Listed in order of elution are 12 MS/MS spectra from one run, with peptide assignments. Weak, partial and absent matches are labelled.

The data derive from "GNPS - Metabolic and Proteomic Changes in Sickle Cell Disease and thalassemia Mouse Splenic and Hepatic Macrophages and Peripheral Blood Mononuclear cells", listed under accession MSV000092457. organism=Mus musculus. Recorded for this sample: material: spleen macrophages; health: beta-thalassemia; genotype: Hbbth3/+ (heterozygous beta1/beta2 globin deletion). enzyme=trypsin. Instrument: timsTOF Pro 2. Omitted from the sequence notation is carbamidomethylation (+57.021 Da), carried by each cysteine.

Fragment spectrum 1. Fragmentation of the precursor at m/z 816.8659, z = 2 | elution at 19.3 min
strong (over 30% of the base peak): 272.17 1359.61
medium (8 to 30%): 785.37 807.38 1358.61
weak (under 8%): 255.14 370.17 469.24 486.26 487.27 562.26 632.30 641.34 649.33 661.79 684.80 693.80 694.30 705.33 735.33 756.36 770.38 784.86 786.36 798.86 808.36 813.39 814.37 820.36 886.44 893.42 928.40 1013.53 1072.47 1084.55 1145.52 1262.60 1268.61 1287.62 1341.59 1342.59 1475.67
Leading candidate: VFWENHDPTQGM[+15.9949]R
Confidence: fairly confident
Calculated mass: 1631.7151 Da
What each peak is: 705.33 (y6), 820.36 (y7), 693.80 (y11++), 562.26 (b4), 928.40 (b7), 641.34 (y6-CH4SO), 756.36 (y7-CH4SO), 893.42 (y8-CH4SO), 661.79 (y11-CH4SO++), 784.86 (parent-CH4SO++), 808.36 (parent-NH3++), 694.30 (y11++ isotope), 785.37 (parent-CH4SO++ isotope)

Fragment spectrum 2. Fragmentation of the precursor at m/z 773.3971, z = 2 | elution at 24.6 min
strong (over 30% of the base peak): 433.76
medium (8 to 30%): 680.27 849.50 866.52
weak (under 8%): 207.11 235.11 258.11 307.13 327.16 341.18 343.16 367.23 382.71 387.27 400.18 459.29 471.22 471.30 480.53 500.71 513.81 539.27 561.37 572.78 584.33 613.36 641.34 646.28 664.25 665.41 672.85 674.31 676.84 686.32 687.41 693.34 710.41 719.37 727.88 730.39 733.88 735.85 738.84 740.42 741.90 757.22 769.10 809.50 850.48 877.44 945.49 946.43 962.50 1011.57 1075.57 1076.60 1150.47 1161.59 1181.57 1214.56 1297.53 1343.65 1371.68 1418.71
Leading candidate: SFLCGDPRPELVR
Confidence: fairly confident
Calculated mass: 1544.7769 Da
What each peak is: 387.27 (y3), 613.36 (y5), 866.52 (y7), 433.76 (y7++), 235.11 (b2), 680.27 (b6), 1371.68 (b12), 849.50 (y7-NH3), 1181.57 (y10-NH3), 207.11 (a2)

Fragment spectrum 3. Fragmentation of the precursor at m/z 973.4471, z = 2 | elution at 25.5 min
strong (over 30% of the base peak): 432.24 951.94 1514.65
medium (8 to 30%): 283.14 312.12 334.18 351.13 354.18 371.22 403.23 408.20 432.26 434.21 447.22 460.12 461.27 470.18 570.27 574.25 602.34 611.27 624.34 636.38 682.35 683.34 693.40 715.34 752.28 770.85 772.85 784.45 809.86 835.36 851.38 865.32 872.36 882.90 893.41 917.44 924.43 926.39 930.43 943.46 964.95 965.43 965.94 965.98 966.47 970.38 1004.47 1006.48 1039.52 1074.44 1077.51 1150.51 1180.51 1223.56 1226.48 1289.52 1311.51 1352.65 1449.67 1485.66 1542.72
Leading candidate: YLEYLNM[+15.9949]DDNNIPSTK
Confidence: fairly confident
Calculated mass: 1944.8775 Da
What each peak is: 432.24 (y4), 1150.51 (y10), 770.85 (y13++), 835.36 (y14++), 682.35 (b5), 1514.65 (b12), 882.90 (y15-H2O++), 926.39 (b7-NH3), 964.95 (parent-NH3++)

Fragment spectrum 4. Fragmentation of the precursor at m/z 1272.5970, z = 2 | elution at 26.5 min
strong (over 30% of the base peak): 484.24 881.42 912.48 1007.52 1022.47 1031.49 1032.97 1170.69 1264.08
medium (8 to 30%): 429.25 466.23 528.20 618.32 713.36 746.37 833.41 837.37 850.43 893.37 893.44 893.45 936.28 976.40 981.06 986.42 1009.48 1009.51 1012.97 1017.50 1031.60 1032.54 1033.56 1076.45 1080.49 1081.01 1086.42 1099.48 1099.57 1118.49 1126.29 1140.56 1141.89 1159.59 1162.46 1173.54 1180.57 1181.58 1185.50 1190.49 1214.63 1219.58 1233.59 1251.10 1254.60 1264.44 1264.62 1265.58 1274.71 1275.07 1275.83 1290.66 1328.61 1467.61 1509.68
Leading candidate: TPPSTPPATANLSADDDFQNTDLR
Confidence: fairly confident
Calculated mass: 2543.1776 Da
What each peak is: 618.32 (y5), 746.37 (y6), 893.45 (y7), 1509.68 (y13), 1173.54 (y22++), 484.24 (b5), 850.43 (b9), 1022.47 (y19-NH3++), 466.23 (b5-H2O), 1017.50 (b11-H2O), 1264.08 (parent-NH3++)

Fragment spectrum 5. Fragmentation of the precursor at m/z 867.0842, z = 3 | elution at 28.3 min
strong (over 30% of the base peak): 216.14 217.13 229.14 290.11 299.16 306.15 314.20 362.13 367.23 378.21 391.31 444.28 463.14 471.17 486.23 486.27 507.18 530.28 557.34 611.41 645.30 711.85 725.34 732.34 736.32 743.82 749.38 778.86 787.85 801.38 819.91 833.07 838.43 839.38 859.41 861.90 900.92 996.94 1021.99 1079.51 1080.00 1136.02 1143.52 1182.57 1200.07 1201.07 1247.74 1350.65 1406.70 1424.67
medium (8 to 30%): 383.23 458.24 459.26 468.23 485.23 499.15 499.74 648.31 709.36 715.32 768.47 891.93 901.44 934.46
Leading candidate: SLLENDQLLSHSSQDLSSDAFHR
Confidence: fairly confident
Calculated mass: 2598.2310 Da
What each peak is: 530.28 (y4), 645.30 (y5), 732.34 (y6), 743.82 (y13++), 1021.99 (y18++), 1143.52 (y20++), 1200.07 (y21++), 314.20 (b3), 1424.67 (b13), 934.46 (b17++), 715.32 (y6-NH3), 891.93 (y16-NH3++), 1406.70 (b13-H2O), 1136.02 (b21-NH3++)

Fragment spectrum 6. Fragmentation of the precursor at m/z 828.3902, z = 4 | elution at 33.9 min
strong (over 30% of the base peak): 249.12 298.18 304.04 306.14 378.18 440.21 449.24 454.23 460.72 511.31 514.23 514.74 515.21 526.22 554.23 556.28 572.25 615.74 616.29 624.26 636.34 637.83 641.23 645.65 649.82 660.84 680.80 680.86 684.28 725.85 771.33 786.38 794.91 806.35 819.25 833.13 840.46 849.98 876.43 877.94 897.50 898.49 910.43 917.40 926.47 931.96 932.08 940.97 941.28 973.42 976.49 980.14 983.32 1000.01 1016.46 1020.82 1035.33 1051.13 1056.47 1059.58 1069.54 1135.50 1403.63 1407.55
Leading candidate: AYAANSHQEQM[+15.9949]LAQYVESFTQGSIEAHKR
Confidence: fairly confident
Calculated mass: 3309.5473 Da
What each peak is: 511.31 (y4), 840.46 (y7), 897.50 (y8), 449.24 (y8++), 680.86 (y12++), 794.91 (y14++), 876.43 (y15++), 306.14 (b3), 624.26 (b11++), 680.80 (b12++), 786.38 (y14-NH3++), 931.96 (y16-NH3++), 615.74 (b11-NH3++), 771.33 (b14-H2O++)

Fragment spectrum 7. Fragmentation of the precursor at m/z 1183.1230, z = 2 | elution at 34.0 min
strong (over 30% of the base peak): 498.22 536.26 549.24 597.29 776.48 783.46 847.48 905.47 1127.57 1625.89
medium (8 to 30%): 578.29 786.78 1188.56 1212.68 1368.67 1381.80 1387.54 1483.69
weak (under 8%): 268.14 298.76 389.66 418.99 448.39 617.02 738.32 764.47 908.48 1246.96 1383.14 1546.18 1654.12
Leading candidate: LVVDLKDVDPDVAYSSIPYEK
Confidence: tentative
What each peak is: 1368.67 (y12), 1483.69 (y13), 783.46 (b7)

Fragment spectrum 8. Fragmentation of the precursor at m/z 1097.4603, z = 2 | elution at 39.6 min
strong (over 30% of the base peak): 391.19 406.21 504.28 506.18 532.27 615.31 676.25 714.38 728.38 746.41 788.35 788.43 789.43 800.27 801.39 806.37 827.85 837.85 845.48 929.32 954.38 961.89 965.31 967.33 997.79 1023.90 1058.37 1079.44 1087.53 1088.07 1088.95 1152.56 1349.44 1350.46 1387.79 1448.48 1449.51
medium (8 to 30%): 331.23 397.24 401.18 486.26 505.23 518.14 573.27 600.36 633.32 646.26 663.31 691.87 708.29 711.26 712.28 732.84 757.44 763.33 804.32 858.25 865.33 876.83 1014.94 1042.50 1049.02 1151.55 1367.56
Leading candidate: EAAFLTIVCMEEM[+15.9949]DDM[+15.9949]EK
Confidence: fairly confident
Calculated mass: 2192.8986 Da
What each peak is: 800.27 (y6), 929.32 (y7), 1058.37 (y8), 1349.44 (y10), 1448.48 (y11), 961.89 (y15++), 532.27 (b5), 633.32 (b6), 746.41 (b7), 845.48 (b8), 401.18 (b4-H2O), 615.31 (b6-H2O), 728.38 (b7-H2O), 504.28 (a5), 1088.95 (parent-NH3++)

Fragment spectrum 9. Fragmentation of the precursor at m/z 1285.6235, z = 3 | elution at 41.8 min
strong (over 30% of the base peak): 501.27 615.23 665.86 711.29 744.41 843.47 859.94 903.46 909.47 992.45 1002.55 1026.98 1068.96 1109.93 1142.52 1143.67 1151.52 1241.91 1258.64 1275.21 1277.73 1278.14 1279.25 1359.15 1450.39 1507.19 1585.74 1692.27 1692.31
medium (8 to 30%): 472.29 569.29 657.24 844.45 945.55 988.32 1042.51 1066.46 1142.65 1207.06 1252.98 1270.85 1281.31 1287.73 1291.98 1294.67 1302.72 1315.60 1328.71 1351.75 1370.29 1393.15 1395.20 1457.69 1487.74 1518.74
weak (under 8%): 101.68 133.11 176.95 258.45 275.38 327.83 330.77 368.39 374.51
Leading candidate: LGKPEDCAGIVSFLCSEDASYINGETVVVGGGTPSRL
Confidence: fairly confident
Calculated mass: 3853.8503 Da
What each peak is: 472.29 (y4), 744.41 (y8), 843.47 (y9), 1142.65 (y12), 1328.71 (y14), 903.46 (y18++), 1487.74 (b14), 1068.96 (b20++), 1207.06 (b22++), 1692.31 (b33++)

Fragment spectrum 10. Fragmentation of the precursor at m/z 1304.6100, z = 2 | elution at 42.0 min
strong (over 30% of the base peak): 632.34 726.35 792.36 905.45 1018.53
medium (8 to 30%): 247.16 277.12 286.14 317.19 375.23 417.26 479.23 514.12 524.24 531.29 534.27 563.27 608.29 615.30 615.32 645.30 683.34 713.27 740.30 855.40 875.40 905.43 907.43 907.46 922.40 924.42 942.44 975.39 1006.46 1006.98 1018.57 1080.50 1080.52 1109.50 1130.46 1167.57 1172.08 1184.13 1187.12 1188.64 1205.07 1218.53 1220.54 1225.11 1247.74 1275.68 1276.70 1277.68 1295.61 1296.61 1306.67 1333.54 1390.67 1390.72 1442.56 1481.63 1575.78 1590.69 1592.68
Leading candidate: TTTFFQFCNADSGILLCTDVAAR
Confidence: confident
Calculated mass: 2607.2098 Da
What each peak is: 317.19 (y3), 531.29 (y5), 632.34 (y6), 792.36 (y7), 905.45 (y8), 1018.53 (y9), 1188.64 (y11), 1275.68 (y12), 1575.78 (y15), 726.35 (b6), 1218.53 (b10), 1333.54 (b11), 1590.69 (b14), 615.32 (y6-NH3), 286.14 (b3-H2O), 855.40 (b7-H2O), 1130.46 (b9-NH3), 1295.61 (parent-H2O++)

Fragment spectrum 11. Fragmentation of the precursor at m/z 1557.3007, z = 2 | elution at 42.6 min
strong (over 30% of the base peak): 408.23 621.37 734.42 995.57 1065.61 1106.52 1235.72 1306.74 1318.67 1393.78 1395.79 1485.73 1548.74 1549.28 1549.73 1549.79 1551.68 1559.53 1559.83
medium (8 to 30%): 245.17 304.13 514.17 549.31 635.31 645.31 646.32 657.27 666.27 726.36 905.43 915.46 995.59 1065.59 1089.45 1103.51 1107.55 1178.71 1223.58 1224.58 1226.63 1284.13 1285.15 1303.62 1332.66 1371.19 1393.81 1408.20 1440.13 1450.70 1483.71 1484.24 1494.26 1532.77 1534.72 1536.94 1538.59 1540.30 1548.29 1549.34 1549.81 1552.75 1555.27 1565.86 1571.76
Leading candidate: SSFLLDNQNSQNTVTASAGIAFLNIVNFK
Confidence: fairly confident
Calculated mass: 3112.5829 Da
What each peak is: 408.23 (y3), 734.42 (y6), 1065.61 (y9), 1178.71 (y10), 1235.72 (y11), 1306.74 (y12), 1393.78 (y13), 1565.86 (y15), 905.43 (b8), 1106.52 (b10), 1548.74 (b14), 304.13 (b3-H2O), 645.31 (b6-H2O), 1548.29 (parent-H2O++), 1549.73 (b14 isotope)

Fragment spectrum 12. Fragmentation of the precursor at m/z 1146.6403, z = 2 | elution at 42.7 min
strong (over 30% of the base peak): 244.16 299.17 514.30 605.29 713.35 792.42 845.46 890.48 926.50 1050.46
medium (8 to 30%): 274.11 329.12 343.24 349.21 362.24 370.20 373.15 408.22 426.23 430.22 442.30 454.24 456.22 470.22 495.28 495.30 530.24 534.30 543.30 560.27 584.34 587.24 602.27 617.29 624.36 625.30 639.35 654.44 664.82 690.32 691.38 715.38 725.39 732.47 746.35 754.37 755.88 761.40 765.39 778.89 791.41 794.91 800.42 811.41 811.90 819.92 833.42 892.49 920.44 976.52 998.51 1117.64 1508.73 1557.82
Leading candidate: KDDFVLDSEYLVTLLVVVPK
Confidence: fairly confident
Calculated mass: 2291.2665 Da
What each peak is: 343.24 (y3), 442.30 (y4), 654.44 (y6), 605.29 (b5), 833.42 (b7), 920.44 (b8), 819.92 (b14++), 1508.73 (b13-NH3), 754.37 (b13-H2O++), 811.41 (b14-NH3++), 811.90 (b14-NH3++ isotope)